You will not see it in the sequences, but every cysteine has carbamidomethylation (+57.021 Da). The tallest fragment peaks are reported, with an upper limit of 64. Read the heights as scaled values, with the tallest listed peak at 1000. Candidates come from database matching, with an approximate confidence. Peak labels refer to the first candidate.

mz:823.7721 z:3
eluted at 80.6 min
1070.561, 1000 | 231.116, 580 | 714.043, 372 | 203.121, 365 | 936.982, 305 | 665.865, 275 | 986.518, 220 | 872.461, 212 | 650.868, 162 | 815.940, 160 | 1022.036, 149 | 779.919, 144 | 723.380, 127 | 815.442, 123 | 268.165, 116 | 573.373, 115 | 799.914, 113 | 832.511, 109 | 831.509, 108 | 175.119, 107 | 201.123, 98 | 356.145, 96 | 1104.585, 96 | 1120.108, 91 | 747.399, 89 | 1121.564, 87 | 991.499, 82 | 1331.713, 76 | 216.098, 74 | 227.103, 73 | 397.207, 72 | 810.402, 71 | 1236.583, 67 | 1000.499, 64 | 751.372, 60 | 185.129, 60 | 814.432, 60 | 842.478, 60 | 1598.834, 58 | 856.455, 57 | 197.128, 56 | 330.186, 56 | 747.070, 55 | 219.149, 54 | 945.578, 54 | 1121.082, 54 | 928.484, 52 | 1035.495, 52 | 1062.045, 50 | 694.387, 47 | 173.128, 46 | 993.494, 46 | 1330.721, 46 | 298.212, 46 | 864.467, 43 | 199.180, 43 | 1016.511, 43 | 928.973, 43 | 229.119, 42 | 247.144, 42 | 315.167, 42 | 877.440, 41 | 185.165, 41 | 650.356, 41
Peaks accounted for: y1 175.119, y5 573.373, y8 842.478, y13 1330.721, y13^2 665.865, y14^2 723.380, y15^2 779.919, y16^2 815.442, y17^2 872.461, y18^2 936.982, y19^2 986.518, y20^2 1022.036, y21^2 1070.561, y21^3 714.043, y22^2 1120.108, y22^3 747.070, b2 231.116, b3 330.186, b22^2 1104.585, y21-NH3^2 1062.045, b11-H2O 1121.564, b13-NH3 1236.583, a2 203.121, AI internal 185.129, VP internal 197.128, VE-CO internal 201.123, VE internal 229.119, VPA internal 268.165, PAVE internal 397.207, y22^3 13C 747.399, y16^2 13C 815.940
Peptide call: VMVPAVENAIDGGAFRPGDVLVSR
Probability correct: 0.99
Modifications: none
Chemical formula: C108H177N31O33S
Monoisotopic mass: 2468.2846 Da
Precursor error: +4.0 ppm
Cleavages seen: 14 of 23
Order not fixed by the main ion series: V1-M2, G12-R16, P17-D19, V20-V22
Another precursor seems to contribute: SGAVNILNFNVGDGLR (2+), giving b3 216.098, b4 315.167, y9 991.499, y12 1331.713

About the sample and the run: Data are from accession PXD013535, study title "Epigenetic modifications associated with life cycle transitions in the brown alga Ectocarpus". The sample was prepared from Ectocarpus siliculosus. Conditions of this sample: strain: Ec32; material: histones from isolated nuclei; extract: acid-extracted histones, SDS-PAGE gel band, protease digest. Protease used: trypsin. The fragmentation method was HCD, and the measurements were made on Q Exactive HF-X.